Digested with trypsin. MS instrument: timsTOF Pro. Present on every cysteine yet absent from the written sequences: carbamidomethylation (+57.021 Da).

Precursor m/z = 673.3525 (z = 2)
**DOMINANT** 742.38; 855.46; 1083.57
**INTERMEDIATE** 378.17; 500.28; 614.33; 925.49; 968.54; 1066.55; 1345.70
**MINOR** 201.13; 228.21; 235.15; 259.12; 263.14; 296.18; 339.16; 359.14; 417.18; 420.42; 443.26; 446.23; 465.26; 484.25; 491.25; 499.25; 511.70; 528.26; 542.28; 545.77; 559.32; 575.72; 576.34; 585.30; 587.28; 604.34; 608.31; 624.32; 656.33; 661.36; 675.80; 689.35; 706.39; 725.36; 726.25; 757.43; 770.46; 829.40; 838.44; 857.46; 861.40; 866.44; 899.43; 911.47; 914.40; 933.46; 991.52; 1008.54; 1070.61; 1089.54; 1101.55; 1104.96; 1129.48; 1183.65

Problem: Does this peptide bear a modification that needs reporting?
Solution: The answer is no.

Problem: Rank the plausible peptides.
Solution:
1) YVDILQNPDIR (confidence 99%)

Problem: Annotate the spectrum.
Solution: 235.15 = a2+, 263.14 = b2+, 378.17 = b3+, 491.25 = b4+, 500.28 = y4+, 542.28 = y9++, 576.34 = a5+, 604.34 = b5+, 614.33 = y5+, 725.36 = y6-NH3+, 742.38 = y6+, 829.40 = b7-NH3+, 838.44 = y7-NH3+, 855.46 = y7+, 925.49 = b8-H2O+, 968.54 = y8+, 1066.55 = y9-NH3+, 1083.57 = y9+, 1345.70 = precursor+

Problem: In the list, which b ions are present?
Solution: b2, b3, b4 and b5.